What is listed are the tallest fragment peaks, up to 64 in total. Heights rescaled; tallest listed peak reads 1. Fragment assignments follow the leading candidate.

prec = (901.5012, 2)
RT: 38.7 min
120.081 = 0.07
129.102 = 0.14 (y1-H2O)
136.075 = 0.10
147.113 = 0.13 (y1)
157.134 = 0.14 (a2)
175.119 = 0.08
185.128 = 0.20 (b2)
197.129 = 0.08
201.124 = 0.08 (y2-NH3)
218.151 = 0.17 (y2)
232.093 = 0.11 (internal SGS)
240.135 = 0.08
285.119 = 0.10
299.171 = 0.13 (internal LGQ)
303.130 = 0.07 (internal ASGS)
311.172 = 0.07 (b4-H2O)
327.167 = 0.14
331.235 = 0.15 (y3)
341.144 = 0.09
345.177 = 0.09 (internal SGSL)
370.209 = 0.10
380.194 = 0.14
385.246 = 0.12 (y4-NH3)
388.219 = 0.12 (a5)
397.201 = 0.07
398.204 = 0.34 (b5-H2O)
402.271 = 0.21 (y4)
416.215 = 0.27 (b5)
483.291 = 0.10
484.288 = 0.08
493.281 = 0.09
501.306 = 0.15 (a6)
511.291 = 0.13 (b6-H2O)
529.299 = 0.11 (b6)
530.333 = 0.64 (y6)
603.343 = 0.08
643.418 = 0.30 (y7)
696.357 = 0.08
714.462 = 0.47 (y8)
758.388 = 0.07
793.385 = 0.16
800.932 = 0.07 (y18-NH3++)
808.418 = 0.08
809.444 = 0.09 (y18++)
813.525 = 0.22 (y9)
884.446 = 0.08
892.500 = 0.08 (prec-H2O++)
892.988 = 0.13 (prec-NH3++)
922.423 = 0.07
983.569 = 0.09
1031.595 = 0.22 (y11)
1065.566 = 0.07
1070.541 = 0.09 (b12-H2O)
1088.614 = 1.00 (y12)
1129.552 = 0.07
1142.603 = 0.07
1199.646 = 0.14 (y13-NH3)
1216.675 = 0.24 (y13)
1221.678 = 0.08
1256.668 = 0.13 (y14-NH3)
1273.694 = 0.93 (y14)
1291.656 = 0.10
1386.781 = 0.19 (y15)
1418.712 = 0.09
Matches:
#1 IASGSLGQGMSVAIGAALAK, probability 99%
Precursor error: +6.1 ppm
Matched intensity: 76%
Backbone bonds with an ion: 14 of 19
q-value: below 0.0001
Organism: Cellulophaga lytica

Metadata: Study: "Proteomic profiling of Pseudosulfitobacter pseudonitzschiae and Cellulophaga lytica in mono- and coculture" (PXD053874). Species in the dataset: Cellulophaga lytica and Pseudosulfitobacter pseudonitzschiae. Sample details: material: cells from agar colonies; medium: RMAR agar (1.2% agar). The digesting enzyme was trypsin. The measurements used Orbitrap Exploris 480 as the mass spectrometer and HCD for fragmentation.